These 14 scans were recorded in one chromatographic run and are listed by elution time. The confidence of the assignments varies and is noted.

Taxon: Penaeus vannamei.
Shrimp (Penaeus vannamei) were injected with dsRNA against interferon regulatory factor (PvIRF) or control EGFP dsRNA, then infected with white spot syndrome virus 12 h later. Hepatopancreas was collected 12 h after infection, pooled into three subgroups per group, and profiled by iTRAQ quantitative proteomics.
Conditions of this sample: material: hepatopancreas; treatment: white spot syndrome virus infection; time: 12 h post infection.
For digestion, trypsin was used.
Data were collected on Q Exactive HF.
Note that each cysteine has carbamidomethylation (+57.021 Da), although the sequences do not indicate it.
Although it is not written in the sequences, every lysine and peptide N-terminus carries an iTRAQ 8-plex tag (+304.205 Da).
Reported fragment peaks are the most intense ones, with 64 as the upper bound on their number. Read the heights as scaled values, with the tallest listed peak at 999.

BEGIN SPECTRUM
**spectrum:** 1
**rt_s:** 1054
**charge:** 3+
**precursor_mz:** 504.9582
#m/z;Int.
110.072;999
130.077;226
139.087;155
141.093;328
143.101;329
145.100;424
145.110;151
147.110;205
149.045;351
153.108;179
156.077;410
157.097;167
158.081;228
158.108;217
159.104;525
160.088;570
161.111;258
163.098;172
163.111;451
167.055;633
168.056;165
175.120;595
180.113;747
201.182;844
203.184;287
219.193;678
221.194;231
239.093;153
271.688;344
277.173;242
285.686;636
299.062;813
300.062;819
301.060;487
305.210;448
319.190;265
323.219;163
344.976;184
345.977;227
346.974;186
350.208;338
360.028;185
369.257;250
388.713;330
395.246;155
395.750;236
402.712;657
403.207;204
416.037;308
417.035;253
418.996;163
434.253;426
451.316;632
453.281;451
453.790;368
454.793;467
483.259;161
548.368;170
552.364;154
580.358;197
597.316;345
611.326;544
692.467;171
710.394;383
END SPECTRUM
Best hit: no peptide assigned
Observed mass: 1511.853 Da

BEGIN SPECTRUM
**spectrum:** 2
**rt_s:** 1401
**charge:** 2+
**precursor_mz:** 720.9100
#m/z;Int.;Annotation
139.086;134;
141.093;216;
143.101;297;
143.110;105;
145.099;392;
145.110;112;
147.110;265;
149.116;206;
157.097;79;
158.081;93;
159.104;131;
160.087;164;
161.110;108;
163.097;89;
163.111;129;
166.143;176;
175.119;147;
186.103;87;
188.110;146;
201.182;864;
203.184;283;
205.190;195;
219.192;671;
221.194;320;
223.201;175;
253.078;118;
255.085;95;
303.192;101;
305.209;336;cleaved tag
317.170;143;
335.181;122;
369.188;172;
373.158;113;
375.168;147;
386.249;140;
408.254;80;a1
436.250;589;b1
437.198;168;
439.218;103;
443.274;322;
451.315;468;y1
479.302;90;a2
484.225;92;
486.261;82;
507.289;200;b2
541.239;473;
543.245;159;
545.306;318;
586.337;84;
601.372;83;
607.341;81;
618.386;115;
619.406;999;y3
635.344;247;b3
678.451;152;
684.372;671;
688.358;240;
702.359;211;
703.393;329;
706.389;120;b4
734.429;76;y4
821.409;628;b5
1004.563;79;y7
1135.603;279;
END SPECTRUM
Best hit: MAQADPAK selected as M+1
Confidence: 0.98
Observed mass: 1439.805 Da (M+1 peak)

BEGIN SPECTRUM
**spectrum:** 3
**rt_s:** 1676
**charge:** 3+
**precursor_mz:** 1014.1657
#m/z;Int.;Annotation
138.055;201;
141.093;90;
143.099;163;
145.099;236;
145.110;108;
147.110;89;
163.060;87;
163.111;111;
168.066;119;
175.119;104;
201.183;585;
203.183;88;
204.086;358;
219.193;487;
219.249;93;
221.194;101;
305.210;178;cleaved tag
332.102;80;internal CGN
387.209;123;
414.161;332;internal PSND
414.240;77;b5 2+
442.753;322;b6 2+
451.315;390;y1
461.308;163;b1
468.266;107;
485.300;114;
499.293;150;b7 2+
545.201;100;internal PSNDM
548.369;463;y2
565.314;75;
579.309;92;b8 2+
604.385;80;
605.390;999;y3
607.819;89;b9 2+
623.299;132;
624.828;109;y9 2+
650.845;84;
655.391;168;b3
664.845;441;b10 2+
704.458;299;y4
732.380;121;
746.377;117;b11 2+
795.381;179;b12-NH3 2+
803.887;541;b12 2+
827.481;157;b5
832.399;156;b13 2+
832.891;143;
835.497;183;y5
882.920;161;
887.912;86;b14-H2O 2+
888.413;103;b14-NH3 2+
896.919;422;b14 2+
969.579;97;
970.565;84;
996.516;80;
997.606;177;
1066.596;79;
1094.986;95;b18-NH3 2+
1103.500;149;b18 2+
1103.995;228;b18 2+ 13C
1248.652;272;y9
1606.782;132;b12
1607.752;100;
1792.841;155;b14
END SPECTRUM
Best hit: RGHTAGLCGNYDGEPSNDMVGPK
Confidence: 0.99
Observed mass: 3039.475 Da
Cleavage: one end was not made by the enzyme

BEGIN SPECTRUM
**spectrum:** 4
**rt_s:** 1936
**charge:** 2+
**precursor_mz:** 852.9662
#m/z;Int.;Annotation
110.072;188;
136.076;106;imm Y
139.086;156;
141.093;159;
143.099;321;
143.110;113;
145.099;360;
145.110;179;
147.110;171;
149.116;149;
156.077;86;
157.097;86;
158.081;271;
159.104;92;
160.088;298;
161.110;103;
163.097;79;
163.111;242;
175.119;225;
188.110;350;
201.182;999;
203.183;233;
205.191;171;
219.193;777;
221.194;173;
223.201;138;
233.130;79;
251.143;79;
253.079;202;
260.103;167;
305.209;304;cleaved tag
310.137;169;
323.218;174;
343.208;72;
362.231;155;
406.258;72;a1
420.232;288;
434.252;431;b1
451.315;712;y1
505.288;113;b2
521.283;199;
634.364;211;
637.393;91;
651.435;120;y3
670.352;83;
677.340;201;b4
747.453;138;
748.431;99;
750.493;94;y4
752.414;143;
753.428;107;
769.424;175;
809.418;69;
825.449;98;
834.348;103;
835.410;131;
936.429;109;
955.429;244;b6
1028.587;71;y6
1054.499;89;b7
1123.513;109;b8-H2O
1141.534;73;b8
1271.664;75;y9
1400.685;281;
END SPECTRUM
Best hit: EAGDYDVSIK
Confidence: 0.99
Observed mass: 1703.918 Da
Cleavage: one end was not made by the enzyme

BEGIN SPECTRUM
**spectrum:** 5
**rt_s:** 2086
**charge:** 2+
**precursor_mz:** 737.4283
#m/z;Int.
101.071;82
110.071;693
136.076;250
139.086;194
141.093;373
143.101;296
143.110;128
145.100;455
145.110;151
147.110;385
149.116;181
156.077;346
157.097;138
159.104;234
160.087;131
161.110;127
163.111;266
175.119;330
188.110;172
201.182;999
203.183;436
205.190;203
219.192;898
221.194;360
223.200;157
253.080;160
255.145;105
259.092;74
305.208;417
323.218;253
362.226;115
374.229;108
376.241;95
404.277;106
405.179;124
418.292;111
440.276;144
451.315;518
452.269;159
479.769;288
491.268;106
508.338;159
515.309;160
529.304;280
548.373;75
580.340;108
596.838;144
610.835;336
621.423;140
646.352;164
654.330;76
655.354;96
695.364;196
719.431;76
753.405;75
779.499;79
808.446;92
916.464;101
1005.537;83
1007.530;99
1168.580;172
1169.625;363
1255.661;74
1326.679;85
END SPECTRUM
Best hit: unassigned
Observed mass: 1472.842 Da

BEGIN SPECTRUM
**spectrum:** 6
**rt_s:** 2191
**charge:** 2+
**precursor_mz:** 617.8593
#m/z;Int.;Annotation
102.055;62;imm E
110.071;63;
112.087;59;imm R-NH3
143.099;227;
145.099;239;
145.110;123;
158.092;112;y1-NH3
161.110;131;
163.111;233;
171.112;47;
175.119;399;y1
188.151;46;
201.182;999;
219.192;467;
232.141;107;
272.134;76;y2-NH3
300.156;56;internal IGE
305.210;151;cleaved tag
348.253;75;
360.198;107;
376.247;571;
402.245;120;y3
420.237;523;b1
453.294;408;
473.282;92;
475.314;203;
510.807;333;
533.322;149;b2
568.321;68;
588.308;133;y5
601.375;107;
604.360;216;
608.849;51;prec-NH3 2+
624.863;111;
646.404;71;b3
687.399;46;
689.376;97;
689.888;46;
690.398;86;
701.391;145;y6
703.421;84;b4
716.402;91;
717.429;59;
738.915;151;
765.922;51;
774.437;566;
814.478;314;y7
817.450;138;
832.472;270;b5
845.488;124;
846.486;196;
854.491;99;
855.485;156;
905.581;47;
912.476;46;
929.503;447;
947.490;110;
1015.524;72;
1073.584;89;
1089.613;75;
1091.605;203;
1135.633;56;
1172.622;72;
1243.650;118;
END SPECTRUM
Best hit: DIIGEINR selected as M+1
Confidence: 0.99
Observed mass: 1233.704 Da (M+1 peak)

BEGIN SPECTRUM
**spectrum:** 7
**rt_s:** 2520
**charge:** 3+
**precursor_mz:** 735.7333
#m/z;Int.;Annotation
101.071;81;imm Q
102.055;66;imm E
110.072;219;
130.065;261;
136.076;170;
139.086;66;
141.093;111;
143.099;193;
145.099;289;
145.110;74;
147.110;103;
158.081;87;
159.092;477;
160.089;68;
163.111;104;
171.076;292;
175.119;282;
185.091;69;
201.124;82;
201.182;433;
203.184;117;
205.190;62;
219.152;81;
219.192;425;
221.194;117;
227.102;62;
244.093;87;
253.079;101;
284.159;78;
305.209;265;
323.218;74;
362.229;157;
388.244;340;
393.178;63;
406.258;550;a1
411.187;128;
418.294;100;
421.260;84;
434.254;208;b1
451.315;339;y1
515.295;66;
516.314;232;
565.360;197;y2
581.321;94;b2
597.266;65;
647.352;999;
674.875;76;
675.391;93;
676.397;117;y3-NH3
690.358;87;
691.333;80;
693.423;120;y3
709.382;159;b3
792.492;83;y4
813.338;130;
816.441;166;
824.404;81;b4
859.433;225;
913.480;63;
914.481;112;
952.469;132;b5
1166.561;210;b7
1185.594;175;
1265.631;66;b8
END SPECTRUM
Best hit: EFQN[Deamidated]QVDVFVQNK selected as M+1
Confidence: 0.90
Observed mass: 2204.178 Da (M+1 peak)

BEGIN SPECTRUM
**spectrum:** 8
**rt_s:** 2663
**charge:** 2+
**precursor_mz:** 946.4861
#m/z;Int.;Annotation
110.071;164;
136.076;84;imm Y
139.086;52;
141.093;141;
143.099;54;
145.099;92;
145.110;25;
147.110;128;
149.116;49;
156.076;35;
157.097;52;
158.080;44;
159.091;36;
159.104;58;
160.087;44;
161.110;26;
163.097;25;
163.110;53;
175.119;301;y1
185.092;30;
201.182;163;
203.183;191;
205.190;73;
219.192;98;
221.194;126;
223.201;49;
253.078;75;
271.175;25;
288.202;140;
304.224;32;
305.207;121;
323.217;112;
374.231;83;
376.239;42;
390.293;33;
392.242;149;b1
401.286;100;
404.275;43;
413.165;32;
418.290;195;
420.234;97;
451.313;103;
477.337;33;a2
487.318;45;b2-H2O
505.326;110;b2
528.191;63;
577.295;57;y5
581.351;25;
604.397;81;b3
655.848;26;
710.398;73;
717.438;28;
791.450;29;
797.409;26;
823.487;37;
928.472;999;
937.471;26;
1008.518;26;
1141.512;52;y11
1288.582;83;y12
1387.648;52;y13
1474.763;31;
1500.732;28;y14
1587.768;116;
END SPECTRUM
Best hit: SIVFGGYSAESLSDR
Confidence: 0.90
Observed mass: 1890.958 Da
Cleavage: one end was not made by the enzyme

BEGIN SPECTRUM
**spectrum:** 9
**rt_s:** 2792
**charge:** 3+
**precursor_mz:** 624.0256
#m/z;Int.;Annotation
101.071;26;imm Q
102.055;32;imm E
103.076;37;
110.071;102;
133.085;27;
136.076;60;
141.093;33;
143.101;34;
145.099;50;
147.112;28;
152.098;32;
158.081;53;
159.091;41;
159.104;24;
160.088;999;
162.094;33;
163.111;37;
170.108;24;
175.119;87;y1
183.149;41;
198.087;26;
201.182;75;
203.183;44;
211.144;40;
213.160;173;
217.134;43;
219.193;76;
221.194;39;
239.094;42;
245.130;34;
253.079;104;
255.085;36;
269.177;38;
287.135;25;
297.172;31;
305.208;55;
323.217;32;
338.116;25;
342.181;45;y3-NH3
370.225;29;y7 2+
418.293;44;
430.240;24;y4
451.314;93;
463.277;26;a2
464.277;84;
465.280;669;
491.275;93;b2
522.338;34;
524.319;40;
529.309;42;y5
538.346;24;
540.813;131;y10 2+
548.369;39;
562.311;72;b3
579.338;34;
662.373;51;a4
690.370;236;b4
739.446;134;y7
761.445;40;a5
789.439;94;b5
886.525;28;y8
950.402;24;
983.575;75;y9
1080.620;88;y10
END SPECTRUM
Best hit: GEAQVPPFPLVASPR selected as M+1
Confidence: 0.99
Observed mass: 1869.055 Da (M+1 peak)

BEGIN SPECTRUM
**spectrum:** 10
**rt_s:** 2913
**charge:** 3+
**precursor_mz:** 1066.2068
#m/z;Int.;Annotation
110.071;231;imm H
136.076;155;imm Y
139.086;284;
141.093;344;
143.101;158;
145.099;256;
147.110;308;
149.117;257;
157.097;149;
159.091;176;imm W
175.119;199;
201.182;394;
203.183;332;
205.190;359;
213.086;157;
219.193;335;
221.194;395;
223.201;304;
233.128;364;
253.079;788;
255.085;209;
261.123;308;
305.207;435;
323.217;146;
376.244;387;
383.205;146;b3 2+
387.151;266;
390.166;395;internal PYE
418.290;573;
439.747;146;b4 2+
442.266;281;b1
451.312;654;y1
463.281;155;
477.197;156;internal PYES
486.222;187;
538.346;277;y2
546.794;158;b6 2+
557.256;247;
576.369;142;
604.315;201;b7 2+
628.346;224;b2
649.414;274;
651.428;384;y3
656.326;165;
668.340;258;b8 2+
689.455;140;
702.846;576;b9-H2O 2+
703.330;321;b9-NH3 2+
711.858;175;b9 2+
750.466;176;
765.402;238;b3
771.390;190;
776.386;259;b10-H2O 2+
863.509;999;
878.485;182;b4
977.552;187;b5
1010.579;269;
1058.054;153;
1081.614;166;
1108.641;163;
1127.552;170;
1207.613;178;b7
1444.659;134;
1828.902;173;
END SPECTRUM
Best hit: HWHLVDDQSFPYESAAFPNLSK
Confidence: 0.99
Observed mass: 3195.599 Da
Cleavage: one end was not made by the enzyme

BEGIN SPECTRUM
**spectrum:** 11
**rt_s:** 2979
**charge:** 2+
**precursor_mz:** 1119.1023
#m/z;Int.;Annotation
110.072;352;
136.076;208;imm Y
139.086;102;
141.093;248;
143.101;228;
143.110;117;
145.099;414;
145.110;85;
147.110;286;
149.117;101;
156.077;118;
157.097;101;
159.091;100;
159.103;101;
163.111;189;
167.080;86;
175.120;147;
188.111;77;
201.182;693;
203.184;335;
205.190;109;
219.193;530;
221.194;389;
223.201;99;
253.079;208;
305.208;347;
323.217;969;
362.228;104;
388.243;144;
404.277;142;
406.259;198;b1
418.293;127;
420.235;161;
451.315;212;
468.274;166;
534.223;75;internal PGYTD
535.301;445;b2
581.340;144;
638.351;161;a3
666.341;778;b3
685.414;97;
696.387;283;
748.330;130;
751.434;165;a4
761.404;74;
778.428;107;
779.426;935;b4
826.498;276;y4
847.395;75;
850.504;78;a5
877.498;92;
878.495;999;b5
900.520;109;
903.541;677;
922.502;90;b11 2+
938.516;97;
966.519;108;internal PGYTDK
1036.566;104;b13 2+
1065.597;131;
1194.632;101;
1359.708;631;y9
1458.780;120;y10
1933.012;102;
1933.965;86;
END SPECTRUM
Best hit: TEMIVPGYTDKVEF
Confidence: 0.99
Observed mass: 2236.190 Da
Cleavage: one end was not made by the enzyme

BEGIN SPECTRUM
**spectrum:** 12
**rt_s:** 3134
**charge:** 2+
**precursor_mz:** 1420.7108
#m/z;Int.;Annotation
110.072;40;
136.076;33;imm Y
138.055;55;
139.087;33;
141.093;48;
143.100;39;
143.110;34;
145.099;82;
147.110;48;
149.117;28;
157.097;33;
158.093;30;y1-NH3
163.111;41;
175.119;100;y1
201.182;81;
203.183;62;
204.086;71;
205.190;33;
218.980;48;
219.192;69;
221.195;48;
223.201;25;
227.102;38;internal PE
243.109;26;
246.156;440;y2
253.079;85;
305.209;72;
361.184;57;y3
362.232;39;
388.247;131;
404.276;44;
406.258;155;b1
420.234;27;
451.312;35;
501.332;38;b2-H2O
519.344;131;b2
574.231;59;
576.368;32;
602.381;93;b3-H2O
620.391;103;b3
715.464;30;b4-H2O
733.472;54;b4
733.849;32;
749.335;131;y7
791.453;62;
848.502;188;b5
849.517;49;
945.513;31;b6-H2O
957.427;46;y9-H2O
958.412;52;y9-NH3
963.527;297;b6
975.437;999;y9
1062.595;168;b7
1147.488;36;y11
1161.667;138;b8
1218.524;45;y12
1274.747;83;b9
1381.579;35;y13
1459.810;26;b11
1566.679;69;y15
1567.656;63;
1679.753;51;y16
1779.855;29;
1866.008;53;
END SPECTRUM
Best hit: TLTLDDVVLGQYAGDPEGTTEDAR
Confidence: 0.99
Observed mass: 2839.407 Da
Cleavage: one end was not made by the enzyme

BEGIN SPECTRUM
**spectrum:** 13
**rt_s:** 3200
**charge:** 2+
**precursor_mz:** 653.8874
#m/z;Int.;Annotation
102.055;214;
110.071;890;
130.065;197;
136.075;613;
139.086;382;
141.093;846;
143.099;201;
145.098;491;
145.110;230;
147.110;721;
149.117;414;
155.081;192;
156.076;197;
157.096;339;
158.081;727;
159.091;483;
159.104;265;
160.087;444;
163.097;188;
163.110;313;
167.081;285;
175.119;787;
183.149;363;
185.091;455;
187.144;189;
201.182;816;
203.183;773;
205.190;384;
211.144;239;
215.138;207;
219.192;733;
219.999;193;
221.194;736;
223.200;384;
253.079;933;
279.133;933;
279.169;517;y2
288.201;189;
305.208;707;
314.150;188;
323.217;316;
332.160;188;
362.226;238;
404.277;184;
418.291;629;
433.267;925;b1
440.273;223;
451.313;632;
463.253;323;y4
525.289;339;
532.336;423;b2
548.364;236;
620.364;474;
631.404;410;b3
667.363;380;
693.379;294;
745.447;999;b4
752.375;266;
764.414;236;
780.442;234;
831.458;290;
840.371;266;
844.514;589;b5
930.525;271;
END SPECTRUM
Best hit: QVVNVPSFI
Confidence: 0.99
Observed mass: 1305.760 Da
Cleavage: one end was not made by the enzyme

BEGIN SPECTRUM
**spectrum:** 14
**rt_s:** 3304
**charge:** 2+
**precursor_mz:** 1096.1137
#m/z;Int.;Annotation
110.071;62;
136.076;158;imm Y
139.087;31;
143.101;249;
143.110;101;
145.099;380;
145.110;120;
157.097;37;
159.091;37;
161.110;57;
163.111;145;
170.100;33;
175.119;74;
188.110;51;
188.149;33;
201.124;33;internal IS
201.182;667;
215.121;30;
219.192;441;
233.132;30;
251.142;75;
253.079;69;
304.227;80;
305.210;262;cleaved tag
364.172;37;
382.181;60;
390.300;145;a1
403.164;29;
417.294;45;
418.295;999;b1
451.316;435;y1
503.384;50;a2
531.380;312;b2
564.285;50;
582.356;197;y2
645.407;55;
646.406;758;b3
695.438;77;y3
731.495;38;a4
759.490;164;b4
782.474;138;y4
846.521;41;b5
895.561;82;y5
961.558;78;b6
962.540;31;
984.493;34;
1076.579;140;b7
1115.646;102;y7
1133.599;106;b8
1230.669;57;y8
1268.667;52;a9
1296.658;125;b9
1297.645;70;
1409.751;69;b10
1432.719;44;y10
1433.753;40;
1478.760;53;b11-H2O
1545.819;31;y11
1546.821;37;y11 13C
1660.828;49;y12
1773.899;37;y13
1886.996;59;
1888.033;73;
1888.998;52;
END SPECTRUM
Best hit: LIDISDDGYLSLMK
Confidence: 0.99
Observed mass: 2190.213 Da
Cleavage: one end was not made by the enzyme